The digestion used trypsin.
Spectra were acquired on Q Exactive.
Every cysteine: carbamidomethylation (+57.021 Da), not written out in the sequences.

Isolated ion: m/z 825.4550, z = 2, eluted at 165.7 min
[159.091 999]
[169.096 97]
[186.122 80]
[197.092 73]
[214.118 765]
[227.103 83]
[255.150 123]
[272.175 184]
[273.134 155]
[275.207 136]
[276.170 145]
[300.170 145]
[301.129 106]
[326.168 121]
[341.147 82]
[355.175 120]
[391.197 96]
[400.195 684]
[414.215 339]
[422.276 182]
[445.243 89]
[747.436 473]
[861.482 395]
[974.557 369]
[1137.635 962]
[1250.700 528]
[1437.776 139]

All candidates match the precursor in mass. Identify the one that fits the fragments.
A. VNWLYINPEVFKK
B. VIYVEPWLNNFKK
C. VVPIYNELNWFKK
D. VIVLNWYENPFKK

A, sequence VNWLYINPEVFKK. Matched fragment ions of the b and y series: 9 for A, 3 for B, 2 for C and 3 for D.

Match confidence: very strong
Labelled peaks:
159.091,immonium W
186.122,a2
197.092,b2-NH3
214.118,b2
227.103,int(PE)
272.175,int(WL-CO)
273.134,int(NW-CO)
275.207,y2
276.170,int(FK)
300.170,int(WL)
301.129,int(NW)
326.168,int(PEV)
341.147,int(NPE)
391.197,int(YIN)
400.195,b3
414.215,int(NWL)
422.276,y3
747.436,y6
861.482,y7
974.557,y8
1137.635,y9
1250.700,y10